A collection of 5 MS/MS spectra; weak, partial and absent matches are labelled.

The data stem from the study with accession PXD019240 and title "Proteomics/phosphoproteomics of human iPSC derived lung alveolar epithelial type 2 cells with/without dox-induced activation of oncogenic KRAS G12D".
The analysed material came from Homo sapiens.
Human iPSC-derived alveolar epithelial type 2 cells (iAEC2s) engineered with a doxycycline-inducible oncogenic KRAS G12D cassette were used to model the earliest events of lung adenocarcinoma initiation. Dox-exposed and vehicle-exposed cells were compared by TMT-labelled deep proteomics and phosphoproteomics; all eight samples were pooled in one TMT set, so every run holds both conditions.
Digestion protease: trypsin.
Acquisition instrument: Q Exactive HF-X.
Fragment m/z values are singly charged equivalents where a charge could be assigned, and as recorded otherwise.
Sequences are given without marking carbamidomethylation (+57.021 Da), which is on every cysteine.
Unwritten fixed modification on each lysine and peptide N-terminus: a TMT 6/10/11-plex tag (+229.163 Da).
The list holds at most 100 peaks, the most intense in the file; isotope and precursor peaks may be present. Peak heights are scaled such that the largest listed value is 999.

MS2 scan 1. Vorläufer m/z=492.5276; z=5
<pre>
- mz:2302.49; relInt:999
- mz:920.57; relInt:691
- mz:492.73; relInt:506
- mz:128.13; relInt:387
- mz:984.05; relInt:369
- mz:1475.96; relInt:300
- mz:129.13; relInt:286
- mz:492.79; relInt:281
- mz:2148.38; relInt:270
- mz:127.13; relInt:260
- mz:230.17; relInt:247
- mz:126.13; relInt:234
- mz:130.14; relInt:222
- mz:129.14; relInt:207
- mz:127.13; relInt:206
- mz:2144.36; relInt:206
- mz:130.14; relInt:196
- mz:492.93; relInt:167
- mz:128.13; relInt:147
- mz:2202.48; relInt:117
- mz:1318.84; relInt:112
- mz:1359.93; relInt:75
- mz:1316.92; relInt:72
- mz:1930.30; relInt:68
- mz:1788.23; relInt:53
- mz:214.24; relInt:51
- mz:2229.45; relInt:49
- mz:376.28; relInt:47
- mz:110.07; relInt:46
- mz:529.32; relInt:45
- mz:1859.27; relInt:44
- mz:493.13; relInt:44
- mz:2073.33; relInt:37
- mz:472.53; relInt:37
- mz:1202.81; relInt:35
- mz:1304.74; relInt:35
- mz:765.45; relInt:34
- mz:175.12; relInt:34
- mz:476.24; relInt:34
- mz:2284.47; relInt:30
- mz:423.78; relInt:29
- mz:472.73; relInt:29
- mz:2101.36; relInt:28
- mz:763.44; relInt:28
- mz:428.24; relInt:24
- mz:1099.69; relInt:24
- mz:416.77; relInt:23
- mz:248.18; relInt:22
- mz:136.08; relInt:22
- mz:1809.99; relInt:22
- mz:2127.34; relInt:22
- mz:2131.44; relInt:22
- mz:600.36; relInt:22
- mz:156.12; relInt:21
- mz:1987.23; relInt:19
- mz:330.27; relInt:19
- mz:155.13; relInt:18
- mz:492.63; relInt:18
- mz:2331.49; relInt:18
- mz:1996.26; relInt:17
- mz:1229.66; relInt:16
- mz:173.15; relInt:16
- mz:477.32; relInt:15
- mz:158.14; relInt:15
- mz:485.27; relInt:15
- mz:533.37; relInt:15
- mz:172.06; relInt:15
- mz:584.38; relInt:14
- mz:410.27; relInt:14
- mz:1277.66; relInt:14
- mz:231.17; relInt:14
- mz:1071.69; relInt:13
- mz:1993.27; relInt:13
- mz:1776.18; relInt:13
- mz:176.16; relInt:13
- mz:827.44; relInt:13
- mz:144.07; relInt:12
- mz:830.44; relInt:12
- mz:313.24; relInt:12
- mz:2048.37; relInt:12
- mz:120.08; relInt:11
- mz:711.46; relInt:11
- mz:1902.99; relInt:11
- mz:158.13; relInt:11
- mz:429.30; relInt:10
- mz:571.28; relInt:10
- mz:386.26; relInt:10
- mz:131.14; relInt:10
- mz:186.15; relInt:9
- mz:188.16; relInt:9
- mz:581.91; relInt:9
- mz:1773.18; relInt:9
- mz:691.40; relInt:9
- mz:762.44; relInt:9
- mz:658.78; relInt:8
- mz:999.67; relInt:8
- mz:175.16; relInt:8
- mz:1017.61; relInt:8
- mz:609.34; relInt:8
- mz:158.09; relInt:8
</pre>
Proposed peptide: unidentified

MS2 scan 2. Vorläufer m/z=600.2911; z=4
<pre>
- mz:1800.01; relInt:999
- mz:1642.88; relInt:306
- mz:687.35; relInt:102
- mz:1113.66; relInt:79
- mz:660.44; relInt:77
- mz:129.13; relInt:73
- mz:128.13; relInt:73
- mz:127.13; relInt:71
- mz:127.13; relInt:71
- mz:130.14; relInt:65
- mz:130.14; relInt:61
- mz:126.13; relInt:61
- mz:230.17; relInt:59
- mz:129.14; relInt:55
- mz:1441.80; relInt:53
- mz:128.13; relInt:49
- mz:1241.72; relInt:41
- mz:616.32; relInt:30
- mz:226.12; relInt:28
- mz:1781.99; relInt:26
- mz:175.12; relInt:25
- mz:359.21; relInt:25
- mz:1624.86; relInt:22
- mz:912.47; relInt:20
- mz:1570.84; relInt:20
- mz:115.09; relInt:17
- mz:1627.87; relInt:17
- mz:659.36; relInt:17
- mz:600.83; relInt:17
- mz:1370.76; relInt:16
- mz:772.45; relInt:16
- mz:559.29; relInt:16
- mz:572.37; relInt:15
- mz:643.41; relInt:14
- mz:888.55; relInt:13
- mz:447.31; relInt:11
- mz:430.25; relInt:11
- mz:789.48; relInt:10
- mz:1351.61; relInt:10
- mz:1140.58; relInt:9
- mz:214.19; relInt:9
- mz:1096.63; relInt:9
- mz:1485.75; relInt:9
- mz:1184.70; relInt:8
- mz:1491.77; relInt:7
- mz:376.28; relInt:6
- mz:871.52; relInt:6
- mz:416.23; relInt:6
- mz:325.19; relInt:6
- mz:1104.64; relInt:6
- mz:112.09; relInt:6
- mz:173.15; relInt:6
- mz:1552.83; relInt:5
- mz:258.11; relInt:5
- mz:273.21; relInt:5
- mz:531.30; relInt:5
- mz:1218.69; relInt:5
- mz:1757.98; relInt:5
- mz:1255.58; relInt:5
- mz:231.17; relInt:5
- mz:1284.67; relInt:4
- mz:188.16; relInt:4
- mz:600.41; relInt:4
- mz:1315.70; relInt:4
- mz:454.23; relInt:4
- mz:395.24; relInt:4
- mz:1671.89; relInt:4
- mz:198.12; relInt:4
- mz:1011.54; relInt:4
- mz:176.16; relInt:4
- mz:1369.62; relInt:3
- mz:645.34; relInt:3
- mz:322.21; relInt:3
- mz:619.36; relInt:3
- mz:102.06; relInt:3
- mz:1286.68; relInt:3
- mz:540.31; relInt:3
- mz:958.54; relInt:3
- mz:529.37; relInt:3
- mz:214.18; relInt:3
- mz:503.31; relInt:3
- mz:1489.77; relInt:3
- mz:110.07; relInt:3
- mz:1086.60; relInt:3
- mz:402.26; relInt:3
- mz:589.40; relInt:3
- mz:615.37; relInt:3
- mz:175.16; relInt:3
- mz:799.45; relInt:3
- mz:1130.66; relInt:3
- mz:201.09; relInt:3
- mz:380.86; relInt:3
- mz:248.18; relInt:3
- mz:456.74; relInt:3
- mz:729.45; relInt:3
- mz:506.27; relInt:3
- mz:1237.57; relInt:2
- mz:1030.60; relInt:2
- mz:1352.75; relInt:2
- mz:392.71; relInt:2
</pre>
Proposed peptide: none found

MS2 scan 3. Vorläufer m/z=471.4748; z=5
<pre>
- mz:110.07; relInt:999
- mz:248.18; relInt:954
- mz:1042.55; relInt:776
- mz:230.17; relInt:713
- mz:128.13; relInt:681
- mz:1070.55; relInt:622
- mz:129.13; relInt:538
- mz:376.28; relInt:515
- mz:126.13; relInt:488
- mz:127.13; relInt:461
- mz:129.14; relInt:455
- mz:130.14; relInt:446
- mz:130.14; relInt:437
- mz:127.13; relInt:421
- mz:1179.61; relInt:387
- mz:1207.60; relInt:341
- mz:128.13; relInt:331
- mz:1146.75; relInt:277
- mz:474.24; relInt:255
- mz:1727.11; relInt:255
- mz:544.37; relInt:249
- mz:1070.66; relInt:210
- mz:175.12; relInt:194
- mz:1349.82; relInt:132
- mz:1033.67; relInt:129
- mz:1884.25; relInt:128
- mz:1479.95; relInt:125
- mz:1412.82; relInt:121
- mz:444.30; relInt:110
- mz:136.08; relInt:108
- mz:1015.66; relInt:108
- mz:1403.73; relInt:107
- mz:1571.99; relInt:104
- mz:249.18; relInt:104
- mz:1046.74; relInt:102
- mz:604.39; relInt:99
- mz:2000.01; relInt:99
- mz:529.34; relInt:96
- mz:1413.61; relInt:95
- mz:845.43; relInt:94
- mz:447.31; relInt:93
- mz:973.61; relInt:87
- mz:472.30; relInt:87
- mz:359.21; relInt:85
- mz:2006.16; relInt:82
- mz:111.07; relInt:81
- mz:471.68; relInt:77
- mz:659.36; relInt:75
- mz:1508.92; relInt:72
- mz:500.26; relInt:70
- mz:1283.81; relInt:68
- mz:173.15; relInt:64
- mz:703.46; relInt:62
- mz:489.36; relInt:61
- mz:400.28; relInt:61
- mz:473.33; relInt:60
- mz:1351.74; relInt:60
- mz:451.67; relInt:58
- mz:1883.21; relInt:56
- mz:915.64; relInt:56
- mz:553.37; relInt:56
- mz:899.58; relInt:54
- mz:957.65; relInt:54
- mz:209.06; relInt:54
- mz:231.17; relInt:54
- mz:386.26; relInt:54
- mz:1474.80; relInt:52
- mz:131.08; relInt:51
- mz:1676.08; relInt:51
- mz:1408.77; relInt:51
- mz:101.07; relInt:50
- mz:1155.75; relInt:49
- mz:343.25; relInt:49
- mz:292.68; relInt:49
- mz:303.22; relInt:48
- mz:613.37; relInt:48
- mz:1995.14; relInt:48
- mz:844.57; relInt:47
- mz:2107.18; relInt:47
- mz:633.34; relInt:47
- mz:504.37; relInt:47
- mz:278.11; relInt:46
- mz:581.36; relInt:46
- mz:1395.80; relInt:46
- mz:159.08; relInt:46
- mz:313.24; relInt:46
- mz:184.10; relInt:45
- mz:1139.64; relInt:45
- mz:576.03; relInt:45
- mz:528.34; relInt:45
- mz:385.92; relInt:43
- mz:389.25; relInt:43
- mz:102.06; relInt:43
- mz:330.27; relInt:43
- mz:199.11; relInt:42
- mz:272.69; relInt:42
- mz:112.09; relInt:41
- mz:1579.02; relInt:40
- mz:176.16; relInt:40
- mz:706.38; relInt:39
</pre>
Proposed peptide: no confident match

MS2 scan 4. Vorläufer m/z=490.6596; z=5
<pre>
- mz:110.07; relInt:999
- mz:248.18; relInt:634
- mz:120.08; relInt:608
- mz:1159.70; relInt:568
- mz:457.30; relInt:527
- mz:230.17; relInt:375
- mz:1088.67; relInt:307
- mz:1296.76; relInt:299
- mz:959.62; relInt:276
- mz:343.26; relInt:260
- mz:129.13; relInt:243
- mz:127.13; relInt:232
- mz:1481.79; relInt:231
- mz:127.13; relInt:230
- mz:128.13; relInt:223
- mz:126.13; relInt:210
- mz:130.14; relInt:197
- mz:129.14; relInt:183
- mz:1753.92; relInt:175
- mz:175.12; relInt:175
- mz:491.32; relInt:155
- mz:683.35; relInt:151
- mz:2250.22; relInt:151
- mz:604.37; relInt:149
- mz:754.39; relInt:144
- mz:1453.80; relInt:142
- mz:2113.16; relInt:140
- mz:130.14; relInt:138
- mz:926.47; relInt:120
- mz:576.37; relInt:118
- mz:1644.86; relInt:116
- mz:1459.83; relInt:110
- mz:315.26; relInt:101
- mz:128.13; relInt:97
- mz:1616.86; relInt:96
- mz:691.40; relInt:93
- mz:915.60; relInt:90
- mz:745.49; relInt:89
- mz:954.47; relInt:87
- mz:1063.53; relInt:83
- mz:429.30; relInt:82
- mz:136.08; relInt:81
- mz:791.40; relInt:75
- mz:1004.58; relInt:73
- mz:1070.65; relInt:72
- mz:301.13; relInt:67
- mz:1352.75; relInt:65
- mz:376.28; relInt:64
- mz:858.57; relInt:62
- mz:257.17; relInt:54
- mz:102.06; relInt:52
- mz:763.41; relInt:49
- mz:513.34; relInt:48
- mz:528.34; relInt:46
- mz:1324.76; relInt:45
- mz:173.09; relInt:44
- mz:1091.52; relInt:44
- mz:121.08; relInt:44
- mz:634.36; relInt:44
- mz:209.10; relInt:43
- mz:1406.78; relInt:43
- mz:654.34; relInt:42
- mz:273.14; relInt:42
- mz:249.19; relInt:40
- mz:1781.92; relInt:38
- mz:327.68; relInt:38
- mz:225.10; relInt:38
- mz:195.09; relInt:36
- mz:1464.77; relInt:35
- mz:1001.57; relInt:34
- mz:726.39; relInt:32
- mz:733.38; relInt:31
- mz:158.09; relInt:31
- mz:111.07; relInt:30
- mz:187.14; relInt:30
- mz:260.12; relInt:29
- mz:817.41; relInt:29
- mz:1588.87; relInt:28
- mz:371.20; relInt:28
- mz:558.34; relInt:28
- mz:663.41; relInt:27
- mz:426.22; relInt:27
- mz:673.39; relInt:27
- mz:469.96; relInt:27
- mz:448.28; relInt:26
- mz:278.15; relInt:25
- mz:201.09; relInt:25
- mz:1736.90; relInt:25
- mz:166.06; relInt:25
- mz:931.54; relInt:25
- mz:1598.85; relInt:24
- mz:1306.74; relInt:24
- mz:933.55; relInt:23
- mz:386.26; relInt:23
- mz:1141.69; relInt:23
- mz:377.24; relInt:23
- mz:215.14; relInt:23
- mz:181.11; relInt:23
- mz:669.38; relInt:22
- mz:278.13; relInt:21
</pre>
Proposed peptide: none found

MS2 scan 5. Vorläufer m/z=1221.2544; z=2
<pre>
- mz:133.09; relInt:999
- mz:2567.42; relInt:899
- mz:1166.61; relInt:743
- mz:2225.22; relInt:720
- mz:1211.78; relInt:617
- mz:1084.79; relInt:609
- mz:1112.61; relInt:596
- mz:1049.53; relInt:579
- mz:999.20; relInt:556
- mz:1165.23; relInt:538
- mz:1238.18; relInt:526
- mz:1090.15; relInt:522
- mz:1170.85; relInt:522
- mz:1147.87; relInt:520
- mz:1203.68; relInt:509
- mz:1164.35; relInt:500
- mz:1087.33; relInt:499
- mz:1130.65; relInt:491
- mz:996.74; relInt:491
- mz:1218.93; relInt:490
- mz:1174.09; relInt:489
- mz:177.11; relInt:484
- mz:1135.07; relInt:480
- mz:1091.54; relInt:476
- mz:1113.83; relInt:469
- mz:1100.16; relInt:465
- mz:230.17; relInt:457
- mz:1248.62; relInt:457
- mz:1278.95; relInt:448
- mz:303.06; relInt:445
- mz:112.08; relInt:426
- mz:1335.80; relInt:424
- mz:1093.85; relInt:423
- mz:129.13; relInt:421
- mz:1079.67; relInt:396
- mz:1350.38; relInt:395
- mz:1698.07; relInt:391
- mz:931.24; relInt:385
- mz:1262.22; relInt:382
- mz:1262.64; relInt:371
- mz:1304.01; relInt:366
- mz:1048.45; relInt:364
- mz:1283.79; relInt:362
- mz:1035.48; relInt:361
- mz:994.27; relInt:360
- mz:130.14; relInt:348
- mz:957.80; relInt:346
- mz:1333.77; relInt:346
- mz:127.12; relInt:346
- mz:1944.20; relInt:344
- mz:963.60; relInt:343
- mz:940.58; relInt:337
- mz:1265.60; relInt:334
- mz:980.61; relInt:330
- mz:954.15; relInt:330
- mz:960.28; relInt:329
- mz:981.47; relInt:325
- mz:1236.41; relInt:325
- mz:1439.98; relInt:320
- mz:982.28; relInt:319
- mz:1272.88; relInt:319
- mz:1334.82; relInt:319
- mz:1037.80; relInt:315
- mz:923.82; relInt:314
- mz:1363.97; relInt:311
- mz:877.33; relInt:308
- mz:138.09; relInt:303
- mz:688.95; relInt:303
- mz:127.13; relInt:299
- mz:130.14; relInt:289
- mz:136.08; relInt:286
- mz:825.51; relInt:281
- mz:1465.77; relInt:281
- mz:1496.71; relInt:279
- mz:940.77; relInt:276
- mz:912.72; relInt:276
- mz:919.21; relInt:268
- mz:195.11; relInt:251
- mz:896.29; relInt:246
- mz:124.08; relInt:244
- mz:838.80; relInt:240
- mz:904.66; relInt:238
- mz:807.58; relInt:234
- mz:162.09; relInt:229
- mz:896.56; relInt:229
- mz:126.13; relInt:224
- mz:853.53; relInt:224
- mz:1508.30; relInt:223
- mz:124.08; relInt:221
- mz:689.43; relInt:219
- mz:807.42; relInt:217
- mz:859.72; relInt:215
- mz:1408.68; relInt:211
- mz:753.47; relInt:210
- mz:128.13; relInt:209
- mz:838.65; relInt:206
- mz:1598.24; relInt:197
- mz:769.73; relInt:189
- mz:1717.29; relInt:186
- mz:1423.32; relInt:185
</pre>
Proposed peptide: none found